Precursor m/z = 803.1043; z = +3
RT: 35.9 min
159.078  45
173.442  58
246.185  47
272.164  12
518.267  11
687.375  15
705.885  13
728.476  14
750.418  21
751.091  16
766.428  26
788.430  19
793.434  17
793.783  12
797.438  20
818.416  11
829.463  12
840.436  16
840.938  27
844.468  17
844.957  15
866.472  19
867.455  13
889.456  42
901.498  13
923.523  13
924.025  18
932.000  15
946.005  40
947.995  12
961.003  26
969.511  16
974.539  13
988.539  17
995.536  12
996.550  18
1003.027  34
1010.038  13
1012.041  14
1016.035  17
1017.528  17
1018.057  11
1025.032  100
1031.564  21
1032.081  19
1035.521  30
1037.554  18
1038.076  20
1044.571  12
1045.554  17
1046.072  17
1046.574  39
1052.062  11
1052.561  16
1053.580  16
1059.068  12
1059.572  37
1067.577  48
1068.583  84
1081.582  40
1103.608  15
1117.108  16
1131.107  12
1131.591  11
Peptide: SAIGSFLGTLSPLKPGDLGAQIVK plus a potassium ion in place of a proton (+37.956 Da), site not determined
How sure: probable, 90%
Taxon: Fusobacterium nucleatum
Ion assignments:
* 246.185 = y2
* 728.476 = y7
* 1035.521 = y10
* 518.267 = y10^2+
* 687.375 = y13^2+
* 866.472 = y17^2+
* 996.550 = y19^2+
* 1068.583 = y21^2+
* 750.418 = y22^3+
* 159.078 = b2
* 272.164 = b3
* 1131.591 = b12
* 840.436 = b17^2+
* 961.003 = b20^2+
* 1025.032 = b21^2+
* 1081.582 = b22^2+
* 1131.107 = b23^2+
* 1017.528 = y10-H2O
* 829.463 = y16-NH3^2+
* 1031.564 = y20-NH3^2+
* 1059.572 = y21-H2O^2+
* 1016.035 = b21-H2O^2+
* 797.438 = precursor-NH3^3+
* 840.938 = b17^2+ isotope

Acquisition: In terms of species, the sample is from Fusobacterium nucleatum subsp. nucleatum ATCC 23726. Sample conditions: strain: ATCC 23726. Digestion was done with trypsin. Acquisition: HCD on Orbitrap Fusion.